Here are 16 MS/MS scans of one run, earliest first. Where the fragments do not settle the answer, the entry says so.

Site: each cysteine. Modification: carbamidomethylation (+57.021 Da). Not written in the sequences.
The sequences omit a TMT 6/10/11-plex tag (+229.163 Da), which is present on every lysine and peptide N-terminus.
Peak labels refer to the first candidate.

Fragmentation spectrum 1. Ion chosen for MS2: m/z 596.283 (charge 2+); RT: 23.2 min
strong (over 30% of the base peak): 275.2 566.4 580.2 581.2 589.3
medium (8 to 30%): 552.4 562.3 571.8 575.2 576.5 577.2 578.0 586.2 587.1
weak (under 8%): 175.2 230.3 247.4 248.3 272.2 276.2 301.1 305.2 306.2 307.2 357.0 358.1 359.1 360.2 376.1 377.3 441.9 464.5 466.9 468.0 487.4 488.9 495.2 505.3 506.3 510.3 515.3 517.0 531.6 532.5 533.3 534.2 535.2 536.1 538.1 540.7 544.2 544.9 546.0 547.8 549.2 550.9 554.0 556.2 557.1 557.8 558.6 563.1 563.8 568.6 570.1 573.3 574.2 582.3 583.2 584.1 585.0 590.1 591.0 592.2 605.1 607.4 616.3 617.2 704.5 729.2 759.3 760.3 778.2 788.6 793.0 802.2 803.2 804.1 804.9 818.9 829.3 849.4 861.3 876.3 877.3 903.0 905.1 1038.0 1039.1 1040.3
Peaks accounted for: nothing assigned
Candidate: none found
Measured neutral mass: 1190.551 Da

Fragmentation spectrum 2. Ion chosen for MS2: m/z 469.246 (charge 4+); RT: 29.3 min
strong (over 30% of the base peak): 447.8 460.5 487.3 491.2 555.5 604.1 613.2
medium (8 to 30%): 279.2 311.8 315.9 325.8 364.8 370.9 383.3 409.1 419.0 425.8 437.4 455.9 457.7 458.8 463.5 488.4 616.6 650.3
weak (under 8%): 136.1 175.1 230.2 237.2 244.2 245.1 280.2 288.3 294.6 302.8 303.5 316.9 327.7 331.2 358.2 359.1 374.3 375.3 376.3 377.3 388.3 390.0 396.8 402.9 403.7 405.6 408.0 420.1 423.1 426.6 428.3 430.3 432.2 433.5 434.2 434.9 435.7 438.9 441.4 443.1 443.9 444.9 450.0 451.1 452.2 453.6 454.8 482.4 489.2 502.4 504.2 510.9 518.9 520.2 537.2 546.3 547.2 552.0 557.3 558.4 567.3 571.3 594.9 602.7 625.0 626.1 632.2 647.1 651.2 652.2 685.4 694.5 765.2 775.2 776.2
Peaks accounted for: nothing assigned
Candidate: unassigned
Measured neutral mass: 1872.955 Da

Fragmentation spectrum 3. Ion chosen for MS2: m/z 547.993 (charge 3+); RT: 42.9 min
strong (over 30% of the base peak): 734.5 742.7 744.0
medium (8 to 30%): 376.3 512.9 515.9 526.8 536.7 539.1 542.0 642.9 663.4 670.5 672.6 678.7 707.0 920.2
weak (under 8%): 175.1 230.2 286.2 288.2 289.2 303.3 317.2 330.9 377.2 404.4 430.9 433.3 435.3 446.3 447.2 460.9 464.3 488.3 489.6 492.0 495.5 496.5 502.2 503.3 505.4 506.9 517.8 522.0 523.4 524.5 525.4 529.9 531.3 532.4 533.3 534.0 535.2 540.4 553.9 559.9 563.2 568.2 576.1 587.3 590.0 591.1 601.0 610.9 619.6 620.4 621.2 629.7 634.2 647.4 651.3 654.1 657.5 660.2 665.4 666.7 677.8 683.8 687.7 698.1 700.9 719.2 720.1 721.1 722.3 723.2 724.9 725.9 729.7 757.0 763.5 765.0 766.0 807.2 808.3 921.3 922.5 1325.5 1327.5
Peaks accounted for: y1 at 376.3, y1 isotope at 377.2, b2-H2O at 446.3, b4++ at 460.9, b5++ at 489.6, y5++ at 540.4, prec-H2O+++ at 542.0, b3 at 563.2, y6++ at 590.0, b7++ at 634.2, y7++ at 663.4, y3 at 665.4, y4 at 722.3, y4 isotope at 723.2
Candidate: SFVKGECK
Confidence: 90%
Share of listed intensity explained: 12% | Measured neutral mass: 1640.957 Da

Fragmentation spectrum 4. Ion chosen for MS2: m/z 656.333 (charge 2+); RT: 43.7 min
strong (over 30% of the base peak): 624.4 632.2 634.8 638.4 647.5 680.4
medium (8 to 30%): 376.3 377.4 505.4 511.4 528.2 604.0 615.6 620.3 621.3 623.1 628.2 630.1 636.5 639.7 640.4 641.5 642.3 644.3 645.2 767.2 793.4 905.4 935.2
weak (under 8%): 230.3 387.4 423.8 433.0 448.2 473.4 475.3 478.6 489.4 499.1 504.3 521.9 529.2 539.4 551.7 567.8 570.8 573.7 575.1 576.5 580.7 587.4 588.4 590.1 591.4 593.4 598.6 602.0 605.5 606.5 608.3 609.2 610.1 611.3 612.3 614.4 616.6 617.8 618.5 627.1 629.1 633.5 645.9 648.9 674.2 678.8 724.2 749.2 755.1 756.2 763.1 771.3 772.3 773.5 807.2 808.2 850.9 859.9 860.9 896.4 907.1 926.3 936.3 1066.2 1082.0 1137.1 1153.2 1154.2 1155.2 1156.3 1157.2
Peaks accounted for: y4 at 448.2, y5-NH3 at 528.2, y5-NH3 isotope at 529.2, y6 at 632.2, prec-H2O++ at 647.5, b4 at 680.4, b5 at 767.2, y9 at 935.2, y9 isotope at 936.3
Candidate: FTSDSPMAAR
Confidence: 45%
Measured neutral mass: 1310.651 Da

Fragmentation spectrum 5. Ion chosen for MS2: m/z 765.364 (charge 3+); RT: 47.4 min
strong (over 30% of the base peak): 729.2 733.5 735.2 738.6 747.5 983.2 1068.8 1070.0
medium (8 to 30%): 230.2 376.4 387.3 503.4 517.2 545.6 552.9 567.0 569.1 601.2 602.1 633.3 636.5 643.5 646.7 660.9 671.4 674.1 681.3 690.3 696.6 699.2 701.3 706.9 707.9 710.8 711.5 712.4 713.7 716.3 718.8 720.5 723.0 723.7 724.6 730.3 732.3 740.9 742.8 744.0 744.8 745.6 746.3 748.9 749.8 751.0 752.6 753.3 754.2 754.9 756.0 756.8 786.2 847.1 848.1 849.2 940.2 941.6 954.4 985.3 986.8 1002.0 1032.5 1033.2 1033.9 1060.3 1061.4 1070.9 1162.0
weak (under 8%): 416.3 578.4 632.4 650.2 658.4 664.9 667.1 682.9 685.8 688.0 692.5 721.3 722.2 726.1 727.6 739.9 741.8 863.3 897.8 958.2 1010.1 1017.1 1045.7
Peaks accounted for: b3++ at 387.3, b2 at 416.3, b6++ at 567.0, y4 at 569.1, a3 at 745.6, b9++ at 754.9, y6 at 786.2, b11++ at 863.3, y13++ at 940.2
Candidate: GEKPYVCSECGSCFR
Confidence: 85%
Share of listed intensity explained: 6% | Measured neutral mass: 2293.070 Da

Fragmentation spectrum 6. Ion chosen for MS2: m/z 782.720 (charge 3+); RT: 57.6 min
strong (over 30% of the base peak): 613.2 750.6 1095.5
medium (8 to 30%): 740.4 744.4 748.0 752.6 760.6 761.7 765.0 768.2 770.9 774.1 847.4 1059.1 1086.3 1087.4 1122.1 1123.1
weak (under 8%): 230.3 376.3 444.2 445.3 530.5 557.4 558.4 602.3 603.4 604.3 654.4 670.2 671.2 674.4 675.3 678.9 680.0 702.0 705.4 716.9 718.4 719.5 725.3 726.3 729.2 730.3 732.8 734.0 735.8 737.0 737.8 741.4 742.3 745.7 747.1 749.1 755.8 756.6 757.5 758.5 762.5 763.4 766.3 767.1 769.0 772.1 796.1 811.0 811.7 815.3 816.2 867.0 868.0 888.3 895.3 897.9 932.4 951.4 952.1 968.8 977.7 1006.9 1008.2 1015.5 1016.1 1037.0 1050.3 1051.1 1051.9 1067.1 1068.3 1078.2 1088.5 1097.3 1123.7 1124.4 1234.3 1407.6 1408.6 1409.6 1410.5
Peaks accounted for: b2 at 445.3, b3 at 558.4, y9++ at 613.2, y5 at 654.4, b4 at 718.4, b4 isotope at 719.5, y6 at 725.3, b8++ at 740.4, y11++ at 750.6, b5 at 847.4, y15++ at 1015.5, b15++ at 1086.3
Candidate: SQLCECDKAAATCFAR
Confidence: 99%
Share of listed intensity explained: 26% | Measured neutral mass: 2345.138 Da

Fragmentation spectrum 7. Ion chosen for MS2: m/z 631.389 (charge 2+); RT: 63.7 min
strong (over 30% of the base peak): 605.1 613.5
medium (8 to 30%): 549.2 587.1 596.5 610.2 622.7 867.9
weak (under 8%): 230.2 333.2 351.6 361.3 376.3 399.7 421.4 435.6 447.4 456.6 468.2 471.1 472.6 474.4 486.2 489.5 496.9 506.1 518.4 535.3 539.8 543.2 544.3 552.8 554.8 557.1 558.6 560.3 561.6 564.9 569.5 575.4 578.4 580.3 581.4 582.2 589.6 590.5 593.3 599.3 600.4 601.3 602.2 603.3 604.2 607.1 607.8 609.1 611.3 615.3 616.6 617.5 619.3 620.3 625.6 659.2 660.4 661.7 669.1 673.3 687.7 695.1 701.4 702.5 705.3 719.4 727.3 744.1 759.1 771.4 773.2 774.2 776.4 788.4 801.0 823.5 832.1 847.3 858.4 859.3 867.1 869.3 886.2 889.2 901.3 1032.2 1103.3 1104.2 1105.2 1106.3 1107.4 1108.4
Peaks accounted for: b1 at 361.3, y1 at 376.3, b2 at 474.4, y2 at 489.5, b3 at 602.2, prec-H2O++ at 622.7, y4 at 660.4, y5 at 788.4
Candidate: MLQGNLK
Confidence: 75%
Measured neutral mass: 1260.763 Da

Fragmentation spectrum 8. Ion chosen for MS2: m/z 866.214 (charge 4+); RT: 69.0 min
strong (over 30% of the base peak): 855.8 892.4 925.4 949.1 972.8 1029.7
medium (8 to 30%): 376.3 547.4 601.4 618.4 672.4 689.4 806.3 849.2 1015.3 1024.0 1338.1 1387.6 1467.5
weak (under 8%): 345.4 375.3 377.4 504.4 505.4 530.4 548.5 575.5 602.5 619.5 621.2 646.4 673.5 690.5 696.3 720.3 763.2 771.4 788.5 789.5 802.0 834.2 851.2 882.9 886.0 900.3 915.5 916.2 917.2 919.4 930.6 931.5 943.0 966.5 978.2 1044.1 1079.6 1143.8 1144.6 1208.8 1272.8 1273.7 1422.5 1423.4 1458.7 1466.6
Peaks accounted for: y5++ at 345.4, y1 at 376.3, y1 isotope at 377.4, y4-NH3 at 601.4, y4-NH3 isotope at 602.5, y4 at 618.4, y4 isotope at 619.5, y5-NH3 or y17+++ at 672.4, y5 at 689.4, y5 isotope at 690.5, b24+++ at 925.4, b25+++ at 949.1, b28+++ at 1029.7, y11-NH3 at 1273.7, b24++ at 1387.6
Candidate: STTPM[Oxidation]APGVFLTQRRPSVGSQSNQAGQGK
Confidence: 85%
Share of listed intensity explained: 47% | Measured neutral mass: 3460.827 Da

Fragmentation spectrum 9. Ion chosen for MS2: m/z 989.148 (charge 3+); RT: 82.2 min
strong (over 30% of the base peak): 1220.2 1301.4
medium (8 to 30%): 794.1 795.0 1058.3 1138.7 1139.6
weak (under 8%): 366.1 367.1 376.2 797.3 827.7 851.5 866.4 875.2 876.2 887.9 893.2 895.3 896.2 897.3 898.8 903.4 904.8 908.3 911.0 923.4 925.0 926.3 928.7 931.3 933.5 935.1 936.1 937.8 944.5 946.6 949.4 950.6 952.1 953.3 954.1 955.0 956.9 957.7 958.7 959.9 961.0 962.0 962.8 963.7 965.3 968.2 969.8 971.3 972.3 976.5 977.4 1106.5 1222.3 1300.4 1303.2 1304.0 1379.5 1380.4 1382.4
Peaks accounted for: nothing assigned
Candidate: none found
Measured neutral mass: 2964.422 Da

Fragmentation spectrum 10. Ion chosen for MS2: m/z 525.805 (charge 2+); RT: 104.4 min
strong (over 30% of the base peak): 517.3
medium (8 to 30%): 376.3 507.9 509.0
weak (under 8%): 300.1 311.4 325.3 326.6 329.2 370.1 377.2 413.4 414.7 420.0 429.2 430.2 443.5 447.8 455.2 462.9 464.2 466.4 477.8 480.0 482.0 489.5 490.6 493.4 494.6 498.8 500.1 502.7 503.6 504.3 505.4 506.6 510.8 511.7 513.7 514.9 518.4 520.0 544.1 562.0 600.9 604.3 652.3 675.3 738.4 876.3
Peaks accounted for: nothing assigned
Candidate: unknown
Measured neutral mass: 1049.595 Da

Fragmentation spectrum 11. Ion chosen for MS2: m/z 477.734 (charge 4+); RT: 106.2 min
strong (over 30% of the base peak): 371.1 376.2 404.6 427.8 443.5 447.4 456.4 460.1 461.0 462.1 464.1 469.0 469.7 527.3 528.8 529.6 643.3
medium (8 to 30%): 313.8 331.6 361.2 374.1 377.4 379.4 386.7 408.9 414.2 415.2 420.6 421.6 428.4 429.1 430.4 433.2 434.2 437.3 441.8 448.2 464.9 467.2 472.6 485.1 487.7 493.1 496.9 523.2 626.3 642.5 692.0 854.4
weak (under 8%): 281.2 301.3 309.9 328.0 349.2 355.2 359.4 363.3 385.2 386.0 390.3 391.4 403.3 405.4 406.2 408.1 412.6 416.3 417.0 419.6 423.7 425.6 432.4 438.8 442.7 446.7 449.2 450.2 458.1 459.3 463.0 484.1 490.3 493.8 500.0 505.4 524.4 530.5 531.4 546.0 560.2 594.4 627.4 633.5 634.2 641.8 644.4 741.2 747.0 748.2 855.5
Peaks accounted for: nothing assigned
Candidate: no peptide assigned
Measured neutral mass: 1906.907 Da

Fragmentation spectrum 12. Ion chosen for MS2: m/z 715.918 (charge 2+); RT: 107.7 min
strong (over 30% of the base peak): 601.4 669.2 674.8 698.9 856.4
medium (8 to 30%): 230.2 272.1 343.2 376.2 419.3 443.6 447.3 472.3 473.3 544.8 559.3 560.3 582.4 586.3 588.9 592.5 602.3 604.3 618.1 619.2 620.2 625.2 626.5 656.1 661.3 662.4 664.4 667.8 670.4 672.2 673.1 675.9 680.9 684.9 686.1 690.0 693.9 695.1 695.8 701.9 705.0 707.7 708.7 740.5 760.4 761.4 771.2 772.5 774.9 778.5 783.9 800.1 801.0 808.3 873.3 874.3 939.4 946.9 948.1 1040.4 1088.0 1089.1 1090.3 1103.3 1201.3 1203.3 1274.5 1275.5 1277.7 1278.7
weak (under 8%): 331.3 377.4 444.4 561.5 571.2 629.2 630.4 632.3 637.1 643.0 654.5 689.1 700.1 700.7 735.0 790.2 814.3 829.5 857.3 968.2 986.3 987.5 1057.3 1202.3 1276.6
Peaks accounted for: y2 at 272.1, b1 at 343.2, y4 or a3 at 473.3, y10++ at 544.8, y5 at 560.3, y5 isotope at 561.5, b5-H2O at 740.5, y7 at 829.5
Candidate: LTGTRLSNSPR
Confidence: 85%
Share of listed intensity explained: 7% | Measured neutral mass: 1429.821 Da

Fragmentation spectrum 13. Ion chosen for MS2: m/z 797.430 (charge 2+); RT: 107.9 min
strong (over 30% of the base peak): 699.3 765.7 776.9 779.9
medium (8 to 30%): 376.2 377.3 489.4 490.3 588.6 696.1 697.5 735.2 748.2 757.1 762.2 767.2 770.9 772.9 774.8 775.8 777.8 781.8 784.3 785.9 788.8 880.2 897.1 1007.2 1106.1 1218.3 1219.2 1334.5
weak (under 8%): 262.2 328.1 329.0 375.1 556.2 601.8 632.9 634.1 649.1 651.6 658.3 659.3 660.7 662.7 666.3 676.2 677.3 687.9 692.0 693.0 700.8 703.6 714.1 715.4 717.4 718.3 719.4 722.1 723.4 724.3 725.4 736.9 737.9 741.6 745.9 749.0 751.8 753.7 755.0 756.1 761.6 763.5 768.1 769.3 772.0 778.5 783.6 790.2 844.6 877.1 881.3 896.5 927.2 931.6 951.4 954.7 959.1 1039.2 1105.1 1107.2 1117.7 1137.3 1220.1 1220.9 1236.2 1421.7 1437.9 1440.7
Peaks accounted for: nothing assigned
Candidate: no peptide assigned
Measured neutral mass: 1592.845 Da

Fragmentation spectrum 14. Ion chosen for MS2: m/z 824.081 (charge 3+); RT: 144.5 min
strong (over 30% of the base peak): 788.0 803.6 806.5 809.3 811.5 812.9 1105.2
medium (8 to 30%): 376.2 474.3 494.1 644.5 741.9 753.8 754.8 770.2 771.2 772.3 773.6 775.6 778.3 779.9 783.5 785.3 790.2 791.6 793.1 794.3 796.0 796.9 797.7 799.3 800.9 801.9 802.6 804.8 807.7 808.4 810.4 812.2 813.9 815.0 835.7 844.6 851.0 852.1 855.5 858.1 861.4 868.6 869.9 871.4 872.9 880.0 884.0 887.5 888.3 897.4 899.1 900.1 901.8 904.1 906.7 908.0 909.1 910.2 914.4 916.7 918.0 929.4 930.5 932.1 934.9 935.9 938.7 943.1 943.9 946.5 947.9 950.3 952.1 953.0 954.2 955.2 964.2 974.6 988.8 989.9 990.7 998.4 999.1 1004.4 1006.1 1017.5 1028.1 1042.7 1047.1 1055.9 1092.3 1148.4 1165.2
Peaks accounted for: nothing assigned
Candidate: no reliable match
Measured neutral mass: 2469.221 Da

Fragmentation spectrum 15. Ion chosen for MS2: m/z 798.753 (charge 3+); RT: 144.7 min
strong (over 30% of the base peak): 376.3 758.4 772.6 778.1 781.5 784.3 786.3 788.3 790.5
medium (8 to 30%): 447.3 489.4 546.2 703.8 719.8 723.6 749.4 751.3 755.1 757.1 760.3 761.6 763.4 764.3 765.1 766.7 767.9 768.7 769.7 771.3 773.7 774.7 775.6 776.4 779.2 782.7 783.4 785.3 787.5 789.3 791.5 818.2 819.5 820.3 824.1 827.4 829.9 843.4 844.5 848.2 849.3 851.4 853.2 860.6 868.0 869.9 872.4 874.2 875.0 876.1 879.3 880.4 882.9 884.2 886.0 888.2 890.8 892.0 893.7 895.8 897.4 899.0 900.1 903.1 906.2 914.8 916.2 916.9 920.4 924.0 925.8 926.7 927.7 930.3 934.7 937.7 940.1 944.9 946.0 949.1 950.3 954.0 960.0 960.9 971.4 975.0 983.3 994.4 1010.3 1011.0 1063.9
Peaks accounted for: nothing assigned
Candidate: unknown
Measured neutral mass: 2393.237 Da

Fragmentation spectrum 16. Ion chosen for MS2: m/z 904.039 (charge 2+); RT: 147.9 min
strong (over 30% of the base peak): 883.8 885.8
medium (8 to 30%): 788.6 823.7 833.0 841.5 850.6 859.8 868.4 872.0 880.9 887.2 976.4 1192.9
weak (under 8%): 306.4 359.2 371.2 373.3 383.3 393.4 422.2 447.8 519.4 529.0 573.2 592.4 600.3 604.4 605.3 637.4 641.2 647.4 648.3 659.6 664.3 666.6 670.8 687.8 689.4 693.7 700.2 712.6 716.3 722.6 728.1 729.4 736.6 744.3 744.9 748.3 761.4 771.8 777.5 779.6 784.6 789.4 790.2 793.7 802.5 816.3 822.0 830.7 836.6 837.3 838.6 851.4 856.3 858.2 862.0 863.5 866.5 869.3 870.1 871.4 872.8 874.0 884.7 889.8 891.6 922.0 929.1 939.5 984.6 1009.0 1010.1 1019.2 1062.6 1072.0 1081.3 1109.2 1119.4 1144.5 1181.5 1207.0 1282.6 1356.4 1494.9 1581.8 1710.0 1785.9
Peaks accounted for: nothing assigned
Candidate: unassigned
Measured neutral mass: 1806.063 Da

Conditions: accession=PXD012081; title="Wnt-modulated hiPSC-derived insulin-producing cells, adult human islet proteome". organism=Homo sapiens. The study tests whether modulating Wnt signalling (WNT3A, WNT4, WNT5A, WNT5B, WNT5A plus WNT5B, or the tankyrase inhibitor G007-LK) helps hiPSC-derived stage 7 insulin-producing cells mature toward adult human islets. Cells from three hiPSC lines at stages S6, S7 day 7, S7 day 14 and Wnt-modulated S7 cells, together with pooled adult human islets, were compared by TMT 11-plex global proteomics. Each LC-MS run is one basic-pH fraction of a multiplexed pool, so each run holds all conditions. Recorded for this sample: run type: fraction series; material: hiPSC-derived pancreatic endocrine cells and adult pancreatic islets (mixed in TMT pool); extract: basic pH reversed-phase peptide fraction. The digestion used trypsin. Acquisition: CID on Orbitrap Fusion. The fragment scans are low resolution (about ±0.5 m/z).